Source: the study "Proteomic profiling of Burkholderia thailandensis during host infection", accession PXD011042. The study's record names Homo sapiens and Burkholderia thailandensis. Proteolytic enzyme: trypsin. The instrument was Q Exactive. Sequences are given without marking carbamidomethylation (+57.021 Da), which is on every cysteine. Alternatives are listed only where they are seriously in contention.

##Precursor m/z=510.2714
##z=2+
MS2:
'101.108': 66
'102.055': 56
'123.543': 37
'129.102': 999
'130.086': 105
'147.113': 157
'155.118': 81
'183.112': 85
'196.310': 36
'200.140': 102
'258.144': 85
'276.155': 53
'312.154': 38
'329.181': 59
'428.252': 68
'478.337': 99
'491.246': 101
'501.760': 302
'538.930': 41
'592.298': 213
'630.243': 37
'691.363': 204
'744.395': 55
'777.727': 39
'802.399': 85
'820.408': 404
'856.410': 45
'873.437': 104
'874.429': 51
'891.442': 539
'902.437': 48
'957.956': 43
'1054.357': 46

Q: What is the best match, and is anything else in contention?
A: KAEVTSQEK - 99%

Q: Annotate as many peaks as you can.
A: 101.11 a1 | 102.06 imm(E) | 129.10 y1-H2O | 130.09 y1-NH3 | 147.11 y1 | 183.11 b2-NH3 | 200.14 b2 | 258.14 y2-H2O | 276.16 y2 | 312.15 b3-NH3 | 329.18 b3 | 428.25 b4 | 491.25 y4 | 501.76 precursor-NH3++ | 592.30 y5 | 691.36 y6 | 744.40 b7 | 802.40 y7-H2O | 820.41 y7 | 856.41 b8-NH3 | 873.44 b8 | 874.43 y8-NH3 | 891.44 y8

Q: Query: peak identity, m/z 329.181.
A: m/z: 329.181 | Ion: b3 | Description: the first 3 residues (KAE), charge 1+

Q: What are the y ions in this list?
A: y1, y2, y4, y5, y6, y7 and y8.

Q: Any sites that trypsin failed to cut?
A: 1 skipped, after K1.